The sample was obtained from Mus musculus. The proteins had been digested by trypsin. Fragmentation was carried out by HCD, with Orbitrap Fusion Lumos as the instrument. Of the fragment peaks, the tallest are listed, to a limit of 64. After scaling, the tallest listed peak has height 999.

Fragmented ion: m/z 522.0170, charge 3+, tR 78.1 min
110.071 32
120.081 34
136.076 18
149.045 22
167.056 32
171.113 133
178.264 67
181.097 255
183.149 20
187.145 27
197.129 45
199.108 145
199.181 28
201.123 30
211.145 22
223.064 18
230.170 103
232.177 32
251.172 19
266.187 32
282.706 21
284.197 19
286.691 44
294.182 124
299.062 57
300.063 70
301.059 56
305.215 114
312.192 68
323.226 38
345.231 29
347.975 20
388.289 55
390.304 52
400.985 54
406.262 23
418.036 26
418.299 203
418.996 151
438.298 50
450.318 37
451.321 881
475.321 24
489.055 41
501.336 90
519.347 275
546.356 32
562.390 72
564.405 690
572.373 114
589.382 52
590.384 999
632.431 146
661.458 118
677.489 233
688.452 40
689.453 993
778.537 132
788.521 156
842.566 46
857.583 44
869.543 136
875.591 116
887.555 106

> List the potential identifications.
[+304.2071]-ITAVPTLLK[+304.2071]
Posterior probability: 99%

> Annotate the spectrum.
451.321 -> y1 +K[+304.2071], 564.405 -> y2 +L, 282.706 -> y2 2+, 677.489 -> y3 +L, 778.537 -> y4 +T, 875.591 -> y5 +P, 438.298 -> y5 2+, 418.299 -> b1 +[+304.2071]-I, 519.347 -> b2 +T, 590.384 -> b3 +A, 689.453 -> b4 +V, 887.555 -> b6 +PT, 857.583 -> y5-H2O, 501.336 -> b2-H2O, 572.373 -> b3-H2O, 869.543 -> b6-H2O, 390.304 -> a1, 562.390 -> a3, 661.458 -> a4, 171.113 -> int AV, 181.097 -> int PT-H2O, 197.129 -> int VP, 199.108 -> int PT, 294.182 -> int PTL-H2O, 312.192 -> int PTL, 305.215 -> intact tag

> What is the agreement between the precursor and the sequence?
The expected m/z is 522.0158, making the error +2.2 ppm.

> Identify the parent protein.
Thioredoxin domain-containing protein 17 (Txndc17, Q9CQM5), residues 90 to 98.

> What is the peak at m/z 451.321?
Peak m/z 451.321 -> y1: the last residue (K), charge 1+.